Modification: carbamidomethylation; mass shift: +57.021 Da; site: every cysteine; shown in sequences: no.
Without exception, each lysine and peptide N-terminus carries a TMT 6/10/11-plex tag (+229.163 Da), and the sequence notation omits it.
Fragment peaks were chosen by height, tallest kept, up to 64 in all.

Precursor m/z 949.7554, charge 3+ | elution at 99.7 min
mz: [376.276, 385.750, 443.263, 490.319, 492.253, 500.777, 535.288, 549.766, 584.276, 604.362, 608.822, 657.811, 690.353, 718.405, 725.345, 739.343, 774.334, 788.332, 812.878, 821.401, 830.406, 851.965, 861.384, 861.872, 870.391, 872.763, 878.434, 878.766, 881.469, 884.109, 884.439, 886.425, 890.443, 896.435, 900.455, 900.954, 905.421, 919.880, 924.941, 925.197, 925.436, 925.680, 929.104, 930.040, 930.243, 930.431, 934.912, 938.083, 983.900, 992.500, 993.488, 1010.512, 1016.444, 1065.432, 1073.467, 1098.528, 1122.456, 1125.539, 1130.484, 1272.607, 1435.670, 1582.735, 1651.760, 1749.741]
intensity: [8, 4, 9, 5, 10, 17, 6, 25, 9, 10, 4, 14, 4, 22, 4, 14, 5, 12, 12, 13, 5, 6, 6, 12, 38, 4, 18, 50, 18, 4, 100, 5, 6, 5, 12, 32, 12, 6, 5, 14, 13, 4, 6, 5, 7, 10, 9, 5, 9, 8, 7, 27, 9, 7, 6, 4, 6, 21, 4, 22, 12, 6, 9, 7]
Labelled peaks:
376.28	y(1)
490.32	y(2)
604.36	y(3)
718.41	y(4)
881.47	y(5)
1010.51	y(6)
1125.54	y(7)
1272.61	y(8)
1435.67	y(9)
1582.74	y(10)
1749.74	y(11)
492.25	b(4)++
1098.53	b(5)
549.77	b(5)++
788.33	b(8)++
861.87	b(9)++
983.90	b(11)++
1065.43	b(12)++
1122.46	b(13)++
992.50	y(6)-H2O
993.49	y(6)-NH3
1651.76	y(11)-H3PO4
385.75	b(3)-H3PO4++
443.26	b(4)-H3PO4++
500.78	b(5)-H3PO4++
584.28	b(6)-H3PO4++
657.81	b(7)-H3PO4++
739.34	b(8)-H3PO4++
812.88	b(9)-H3PO4++
870.39	b(10)-H3PO4++
934.91	b(11)-H3PO4++
1016.44	b(12)-H3PO4++
1073.47	b(13)-H3PO4++
1130.48	b(14)-H3PO4++
What it could be:
  KNS(+79.97)DDS(+79.97)FYFDEYNNNK (0.99)
Chemical formula: C111[13C]12H180N25[15N]3O45P2
Intensity explained: 52%
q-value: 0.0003
From protein: Uncharacterized protein (PF3D7_0916400, C0H539)
Taxon: Plasmodium falciparum
Stretches of unproven order: K1-D4

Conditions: The analysed material came from Plasmodium falciparum 3D7. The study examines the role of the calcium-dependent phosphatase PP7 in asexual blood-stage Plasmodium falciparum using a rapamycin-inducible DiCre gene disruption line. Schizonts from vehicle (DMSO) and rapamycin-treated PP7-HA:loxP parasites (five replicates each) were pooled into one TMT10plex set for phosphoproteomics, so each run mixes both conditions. The sample: strain: 3D7 DiCre PP7-HA:loxP; material: schizonts (saponin-lysed parasite pellet); medium: RPMI 1640 with Albumax II in human erythrocytes; extract: SMOAC phosphopeptide enrichment, basic reversed-phase fractionation; tmt channels: vehicle (DMSO) vs rapamycin-induced PP7 disruption, 5 each; fraction: fraction 4. Proteolysis: trypsin. The instrument in this experiment was Orbitrap Eclipse; ions were fragmented by CID.